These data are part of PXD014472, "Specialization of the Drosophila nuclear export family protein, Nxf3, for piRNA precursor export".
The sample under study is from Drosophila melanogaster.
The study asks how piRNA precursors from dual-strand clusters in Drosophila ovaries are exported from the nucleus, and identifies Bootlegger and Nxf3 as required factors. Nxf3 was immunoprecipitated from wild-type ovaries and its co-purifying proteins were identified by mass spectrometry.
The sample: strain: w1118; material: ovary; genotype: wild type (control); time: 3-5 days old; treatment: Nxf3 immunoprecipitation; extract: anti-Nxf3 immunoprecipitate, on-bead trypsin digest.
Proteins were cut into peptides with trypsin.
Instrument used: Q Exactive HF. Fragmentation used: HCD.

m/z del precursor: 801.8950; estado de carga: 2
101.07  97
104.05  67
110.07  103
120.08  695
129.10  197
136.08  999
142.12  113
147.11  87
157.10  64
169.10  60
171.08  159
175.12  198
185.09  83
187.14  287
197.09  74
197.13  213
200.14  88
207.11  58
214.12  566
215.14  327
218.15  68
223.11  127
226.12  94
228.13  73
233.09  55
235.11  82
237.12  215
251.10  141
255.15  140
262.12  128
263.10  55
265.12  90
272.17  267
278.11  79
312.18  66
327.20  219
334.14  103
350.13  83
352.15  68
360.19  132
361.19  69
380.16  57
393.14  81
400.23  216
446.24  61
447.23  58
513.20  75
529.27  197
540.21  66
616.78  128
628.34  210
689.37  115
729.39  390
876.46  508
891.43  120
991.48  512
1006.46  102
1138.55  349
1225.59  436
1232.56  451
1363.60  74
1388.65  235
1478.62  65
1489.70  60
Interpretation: ITYSFDFTVEQPR
Chance of being right: 0.99
Backbone bonds with an ion: 12 of 12
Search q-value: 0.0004
Protein: Chorion protein b at 7F, isoform A (Cp7Fb, Q9W3E8)
Species: Drosophila melanogaster
Measured neutral mass: 1601.775 Da
Explained peaks: immonium Q = 101.07, immonium F = 120.08, immonium Y = 136.08, y1 = 175.12, a2 = 187.14, b2-H2O = 197.13, int. SF-CO = 207.11, b2 = 215.14, int. YS-CO = 223.11, int. QP = 226.12, int. YS-H2O = 233.09, int. SF = 235.11, int. TY-CO = 237.12, int. YS = 251.10, y2-NH3 = 255.15, int. FD = 263.10, int. TY = 265.12, y2 = 272.17, int. TYS-H2O = 334.14, int. SFD = 350.13, int. TYS = 352.15, b3-H2O = 360.19, y3 = 400.23, b4-H2O = 447.23, int. YSFD = 513.20, y4 = 529.27, y5 = 628.34, y6 = 729.39, y7 = 876.46, y8 = 991.48, y9 = 1138.55, y10 = 1225.59, y11 = 1388.65, y12 = 1489.70